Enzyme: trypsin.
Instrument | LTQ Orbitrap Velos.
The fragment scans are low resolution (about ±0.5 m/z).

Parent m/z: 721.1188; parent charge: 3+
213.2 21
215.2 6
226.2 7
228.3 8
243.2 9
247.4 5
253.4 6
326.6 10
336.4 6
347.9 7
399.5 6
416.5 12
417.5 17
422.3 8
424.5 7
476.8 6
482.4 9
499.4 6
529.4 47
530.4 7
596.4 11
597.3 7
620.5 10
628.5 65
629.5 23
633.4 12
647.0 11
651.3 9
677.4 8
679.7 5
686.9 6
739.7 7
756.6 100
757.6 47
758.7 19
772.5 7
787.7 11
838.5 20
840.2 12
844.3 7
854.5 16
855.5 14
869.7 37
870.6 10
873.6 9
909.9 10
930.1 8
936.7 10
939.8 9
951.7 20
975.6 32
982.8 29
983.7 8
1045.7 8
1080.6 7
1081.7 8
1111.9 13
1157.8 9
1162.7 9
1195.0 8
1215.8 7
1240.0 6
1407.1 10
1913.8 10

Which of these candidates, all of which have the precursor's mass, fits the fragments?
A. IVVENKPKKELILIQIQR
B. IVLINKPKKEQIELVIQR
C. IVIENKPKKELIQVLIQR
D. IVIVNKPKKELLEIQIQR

Answer: C (IVIENKPKKELIQVLIQR). The b and y ion matches total 6 for A, 10 for B, 16 for C and 6 for D.

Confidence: 99%
Peak labels: 756.6 (y(6)), 628.5 (y(5)), 757.6 (y(6) 13C), 529.4 (y(4)), 869.7 (y(7)), 975.6 (y(16)(2+)), 982.8 (y(8)), 629.5 (y(5) 13C), 213.2 (b(2)), 854.5 (y(14)(2+)), 1111.9 (y(9)), 416.5 (y(3)), 647.0 (b(11)(2+)), 870.6 (y(7) 13C), 620.5 (y(10)(2+)), 909.9 (y(15)-18(2+)), 873.6 (b(15)(2+)), 1162.7 (b(10)-17), 983.7 (y(8) 13C), 930.1 (b(16)(2+)), 228.3 (b(4)(2+)), 530.4 (y(4) 13C), 1240.0 (y(10))